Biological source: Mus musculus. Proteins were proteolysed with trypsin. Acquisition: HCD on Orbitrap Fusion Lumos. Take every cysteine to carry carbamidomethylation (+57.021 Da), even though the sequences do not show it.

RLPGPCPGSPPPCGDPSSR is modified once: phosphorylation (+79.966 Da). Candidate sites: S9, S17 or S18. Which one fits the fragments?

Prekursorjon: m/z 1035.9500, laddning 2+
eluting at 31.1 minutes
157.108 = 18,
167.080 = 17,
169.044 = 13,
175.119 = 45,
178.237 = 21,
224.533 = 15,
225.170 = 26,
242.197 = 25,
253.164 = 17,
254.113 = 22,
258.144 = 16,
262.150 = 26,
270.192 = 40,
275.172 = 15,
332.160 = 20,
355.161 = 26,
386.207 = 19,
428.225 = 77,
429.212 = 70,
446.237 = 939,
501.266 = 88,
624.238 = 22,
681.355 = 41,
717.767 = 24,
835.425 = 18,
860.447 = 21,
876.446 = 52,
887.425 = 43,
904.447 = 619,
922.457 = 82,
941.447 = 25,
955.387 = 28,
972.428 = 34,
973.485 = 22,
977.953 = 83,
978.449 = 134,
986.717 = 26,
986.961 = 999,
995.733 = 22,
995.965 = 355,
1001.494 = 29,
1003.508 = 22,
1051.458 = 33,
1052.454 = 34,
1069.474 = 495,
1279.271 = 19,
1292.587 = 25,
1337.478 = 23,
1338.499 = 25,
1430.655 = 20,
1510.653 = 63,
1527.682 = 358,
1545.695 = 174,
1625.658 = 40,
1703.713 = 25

Site = S9; peptide = RLPGPCPGS[Phospho]PPPCGDPSSR. With the modification on S9 there is a fit to y4 at 446.237, y10 at 1069.474 and b15 at 1625.658; with it on S17 there is not. The ion evidence from y4 at 446.237, y10 at 1069.474 and b15 at 1625.658 matches a modified S9 and not a modification on S18.

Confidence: 99%
Fragment ions: precursor-H3PO4++ = 986.961, y4 = 446.237, b9-H3PO4 = 904.447, y10 = 1069.474, b15-H3PO4 = 1527.682, y4-H2O = 428.225, y4-NH3 = 429.212, y1 = 175.119, b6 = 681.355, b15 = 1625.658, b2 = 270.192, y9 = 972.428, y10-NH3 = 1052.454, y10-H2O = 1051.458, b10-H3PO4 = 1001.494, y9-NH3 = 955.387, y2 = 262.150, a2 = 242.197, y17-H3PO4 = 1703.713, y3-NH3 = 332.160, y1-H2O = 157.108, b8 = 835.425, b2-NH3 = 253.164